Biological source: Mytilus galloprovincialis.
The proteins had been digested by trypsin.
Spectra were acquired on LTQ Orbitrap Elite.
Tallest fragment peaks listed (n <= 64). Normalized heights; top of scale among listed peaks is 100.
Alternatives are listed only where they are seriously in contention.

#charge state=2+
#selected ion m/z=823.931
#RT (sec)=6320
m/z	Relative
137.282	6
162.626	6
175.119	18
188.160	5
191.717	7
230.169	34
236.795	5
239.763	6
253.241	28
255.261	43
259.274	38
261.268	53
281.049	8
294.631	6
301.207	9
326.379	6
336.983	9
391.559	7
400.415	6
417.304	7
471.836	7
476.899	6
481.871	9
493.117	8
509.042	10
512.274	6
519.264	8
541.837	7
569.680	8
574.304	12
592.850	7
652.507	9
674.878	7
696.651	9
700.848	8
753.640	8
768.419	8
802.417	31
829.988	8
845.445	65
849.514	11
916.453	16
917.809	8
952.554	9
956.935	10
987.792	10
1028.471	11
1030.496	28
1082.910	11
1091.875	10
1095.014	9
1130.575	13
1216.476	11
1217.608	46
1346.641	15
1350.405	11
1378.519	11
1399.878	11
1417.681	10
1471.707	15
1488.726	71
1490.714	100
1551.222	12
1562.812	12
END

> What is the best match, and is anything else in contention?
{"[TMT6plex]-AESGLDGGNLSLER": "99%"}

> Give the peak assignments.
[(845.445, "y8+"), (1217.608, "y12+"), (230.169, "tag ion"), (802.417, "b6+"), (1030.496, "b9+"), (175.119, "y1+"), (916.453, "b8+"), (1346.641, "y13+"), (1130.575, "y11+"), (574.304, "b4+"), (301.207, "b1+")]